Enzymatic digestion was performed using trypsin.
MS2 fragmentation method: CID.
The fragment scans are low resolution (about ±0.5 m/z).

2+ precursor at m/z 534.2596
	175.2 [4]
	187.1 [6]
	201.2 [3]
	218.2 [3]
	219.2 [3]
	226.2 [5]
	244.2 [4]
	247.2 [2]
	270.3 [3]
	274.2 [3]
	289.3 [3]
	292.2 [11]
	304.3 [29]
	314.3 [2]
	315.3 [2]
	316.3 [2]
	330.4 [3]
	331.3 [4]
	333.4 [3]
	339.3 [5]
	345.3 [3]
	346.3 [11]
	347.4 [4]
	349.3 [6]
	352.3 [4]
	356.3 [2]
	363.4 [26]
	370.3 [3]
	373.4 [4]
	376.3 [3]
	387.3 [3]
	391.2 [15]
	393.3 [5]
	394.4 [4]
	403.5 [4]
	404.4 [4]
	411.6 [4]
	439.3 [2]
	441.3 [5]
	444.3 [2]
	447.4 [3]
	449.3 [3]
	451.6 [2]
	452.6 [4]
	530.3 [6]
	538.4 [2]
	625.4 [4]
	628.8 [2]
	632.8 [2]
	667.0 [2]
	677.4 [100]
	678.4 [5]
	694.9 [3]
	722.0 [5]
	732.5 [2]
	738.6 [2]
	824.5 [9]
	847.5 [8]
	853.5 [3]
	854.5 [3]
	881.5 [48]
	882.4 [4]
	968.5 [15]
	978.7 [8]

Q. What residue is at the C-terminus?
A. R = arginine.

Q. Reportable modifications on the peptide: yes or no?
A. No, nothing to report.

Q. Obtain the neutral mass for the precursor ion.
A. The value is 1066.505 Da, the product of (m/z − 1.00728) and 2.

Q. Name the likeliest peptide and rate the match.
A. VSGFFPEER
Confidence in the match: firm

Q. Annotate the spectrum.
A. 175.2 -> y1; 304.3 -> y2; 530.3 -> y4; 677.4 -> y5; 824.5 -> y6; 881.5 -> y7; 968.5 -> y8; 187.1 -> b2; 244.2 -> b3; 391.2 -> b4; 538.4 -> b5; 226.2 -> b3-H2O; 363.4 -> a4; 678.4 -> y5 M+1; 882.4 -> y7 M+1

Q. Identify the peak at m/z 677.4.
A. m/z 677.4 is identified as y5, representing the last 5 residues (FPEER), charge 1+.

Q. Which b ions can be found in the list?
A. b2, b3, b4 and b5.